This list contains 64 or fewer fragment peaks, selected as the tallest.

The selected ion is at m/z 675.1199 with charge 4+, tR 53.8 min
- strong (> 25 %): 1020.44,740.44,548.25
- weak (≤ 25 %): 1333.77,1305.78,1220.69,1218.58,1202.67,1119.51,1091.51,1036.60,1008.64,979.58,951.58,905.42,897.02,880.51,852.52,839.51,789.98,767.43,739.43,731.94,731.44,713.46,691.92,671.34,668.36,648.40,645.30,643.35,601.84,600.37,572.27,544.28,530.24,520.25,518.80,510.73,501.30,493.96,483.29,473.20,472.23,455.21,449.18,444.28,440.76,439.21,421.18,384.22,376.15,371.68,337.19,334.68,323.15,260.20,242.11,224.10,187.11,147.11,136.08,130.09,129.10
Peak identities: 147.11 (y1 +K), 260.20 (y2 +L), 444.28 (y4 +PS), 501.30 (y5 +G), 600.37 (y6 +V), 713.46 (y7 +L), 1008.64 (y10 +PVV), 648.40 (y12++ +MR), 691.92 (y13++ +S), 740.44 (y14++ +P), 493.96 (y14+++), 789.98 (y15++ +V), 839.51 (y16++ +V), 897.02 (y17++ +D), 449.18 (b4), 548.25 (b5 +V), 645.30 (b6 +P), 323.15 (b6++), 371.68 (b7++ +P), 905.42 (b8 +Y), 1020.44 (b9 +D), 510.73 (b9++), 1119.51 (b10 +V), 1218.58 (b11 +V), 129.10 (y1-H2O), 130.09 (y1-NH3), 483.29 (y5-H2O), 731.44 (y14-H2O++), 530.24 (b5-H2O), 421.18 (a4), 520.25 (a5), 1091.51 (a10), 224.10 (int GPS-H2O), 242.11 (int GPS), 376.15 (int PYD), 472.23 (int PSMR), 473.20 (int PPYD), 572.27 (int PPYDV), 668.36 (int PSMRPV), 671.34 (int PPYDVV), 136.08 (immonium Y), 731.94 (y14-H2O++ isotope)
Putative IDs:
* [Gln->pyro-Glu]-QAEHVPPYDVVPSMRPVVLVGPSLK (high, 99%)
Modified residues: cyclisation to pyroglutamate on the N-terminus
Source protein: Voltage-dependent L-type calcium channel subunit beta-3 (CACNB3, P54284)
Location: 164-188
Measured neutral mass: 2696.450 Da
Order not fixed by the main ion series: Q1-H4, M14-R15, P16-V18, P22-S23

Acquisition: The origin of the sample is Homo sapiens. Proteolysis: trypsin. Fragmentation was carried out by HCD.